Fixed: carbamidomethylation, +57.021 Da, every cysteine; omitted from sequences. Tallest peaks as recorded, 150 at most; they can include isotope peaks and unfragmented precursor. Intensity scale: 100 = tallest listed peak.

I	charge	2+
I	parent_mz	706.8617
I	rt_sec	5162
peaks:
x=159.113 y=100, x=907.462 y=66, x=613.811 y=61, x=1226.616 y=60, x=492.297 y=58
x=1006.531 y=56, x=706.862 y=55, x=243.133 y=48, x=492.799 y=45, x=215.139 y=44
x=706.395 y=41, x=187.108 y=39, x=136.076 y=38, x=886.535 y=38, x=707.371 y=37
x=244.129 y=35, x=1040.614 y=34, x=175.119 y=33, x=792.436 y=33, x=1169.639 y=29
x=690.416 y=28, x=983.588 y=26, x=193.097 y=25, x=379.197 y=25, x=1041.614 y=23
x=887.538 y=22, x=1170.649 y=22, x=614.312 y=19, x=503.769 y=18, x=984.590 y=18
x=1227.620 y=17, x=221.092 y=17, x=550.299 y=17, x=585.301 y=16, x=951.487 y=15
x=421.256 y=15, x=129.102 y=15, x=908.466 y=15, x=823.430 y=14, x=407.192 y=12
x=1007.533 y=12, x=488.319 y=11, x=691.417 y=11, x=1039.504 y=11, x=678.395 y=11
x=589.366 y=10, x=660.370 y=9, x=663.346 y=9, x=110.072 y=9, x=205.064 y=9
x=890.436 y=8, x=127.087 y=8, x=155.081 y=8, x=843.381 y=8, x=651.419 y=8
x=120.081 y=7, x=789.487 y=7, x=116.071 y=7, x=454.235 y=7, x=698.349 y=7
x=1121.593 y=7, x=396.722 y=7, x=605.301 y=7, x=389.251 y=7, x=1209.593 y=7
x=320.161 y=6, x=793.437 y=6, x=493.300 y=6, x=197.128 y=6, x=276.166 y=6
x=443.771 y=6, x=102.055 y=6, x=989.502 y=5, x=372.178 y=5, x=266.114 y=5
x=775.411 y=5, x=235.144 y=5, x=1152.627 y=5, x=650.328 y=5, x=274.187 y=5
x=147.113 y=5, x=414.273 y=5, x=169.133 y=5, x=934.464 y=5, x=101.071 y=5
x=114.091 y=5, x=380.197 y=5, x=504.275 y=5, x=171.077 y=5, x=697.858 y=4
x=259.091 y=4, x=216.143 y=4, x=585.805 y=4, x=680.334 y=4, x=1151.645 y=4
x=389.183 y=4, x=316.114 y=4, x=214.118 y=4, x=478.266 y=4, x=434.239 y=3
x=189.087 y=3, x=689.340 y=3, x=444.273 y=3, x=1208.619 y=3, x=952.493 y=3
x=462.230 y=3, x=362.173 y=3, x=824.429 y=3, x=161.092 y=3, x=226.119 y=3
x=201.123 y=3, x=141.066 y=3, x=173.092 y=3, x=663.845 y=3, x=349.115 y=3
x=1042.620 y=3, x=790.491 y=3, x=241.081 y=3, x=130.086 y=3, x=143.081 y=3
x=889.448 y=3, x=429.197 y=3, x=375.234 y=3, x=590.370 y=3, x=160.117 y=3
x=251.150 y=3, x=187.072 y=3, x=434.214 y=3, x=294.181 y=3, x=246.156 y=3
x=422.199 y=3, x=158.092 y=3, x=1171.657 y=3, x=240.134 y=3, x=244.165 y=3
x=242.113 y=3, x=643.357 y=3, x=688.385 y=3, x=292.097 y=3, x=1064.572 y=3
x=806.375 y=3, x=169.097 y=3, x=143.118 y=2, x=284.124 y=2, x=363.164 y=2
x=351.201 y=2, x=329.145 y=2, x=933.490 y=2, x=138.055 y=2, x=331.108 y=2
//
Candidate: SVGYVDNKEFVR
Chance of being right: 0.99
Could also be: none
Chemical formula: C63H97N17O20; Precursor error: -0.5 ppm; Share of listed intensity explained: 50%; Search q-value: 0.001; Observed mass: 1411.709 Da; Order taken from the database: none
What each peak is: 175.119 -> y1 | 274.187 -> y2 | 421.256 -> y3 | 550.299 -> y4 | 678.395 -> y5 | 792.436 -> y6 | 396.722 -> y6^2+ | 907.462 -> y7 | 454.235 -> y7^2+ | 1006.531 -> y8 | 503.769 -> y8^2+ | 585.301 -> y9^2+ | 1226.616 -> y10 | 613.811 -> y10^2+ | 663.346 -> y11^2+ | 187.108 -> b2 | 244.129 -> b3 | 407.192 -> b4 | 158.092 -> y1-NH3 | 775.411 -> y6-NH3 | 889.448 -> y7-H2O | 890.436 -> y7-NH3 | 989.502 -> y8-NH3 | 1209.593 -> y10-NH3 | 605.301 -> y10-NH3^2+ | 169.097 -> b2-H2O | 226.119 -> b3-H2O | 389.183 -> b4-H2O | 159.113 -> a2 | 379.197 -> a4 | 697.858 -> precursor-H2O^2+ | 698.349 -> precursor-NH3^2+ | 706.862 -> precursor^2+ | 193.097 -> GY-CO internal | 221.092 -> GY internal | 320.161 -> VGY internal | 329.145 -> VDN internal | 102.055 -> Imm-E | 120.081 -> Imm-F | 136.076 -> Imm-Y | 160.117 -> a2 13C | 380.197 -> a4 13C | 504.275 -> y8^2+ 13C | 585.805 -> y9^2+ 13C | 614.312 -> y10^2+ 13C | 663.845 -> y11^2+ 13C | 793.437 -> y6 13C | 908.466 -> y7 13C | 1007.533 -> y8 13C | 1227.620 -> y10 13C

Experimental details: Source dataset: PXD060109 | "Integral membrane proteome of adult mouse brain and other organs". The origin of the sample is Mus musculus. Digestion of the proteins employed trypsin.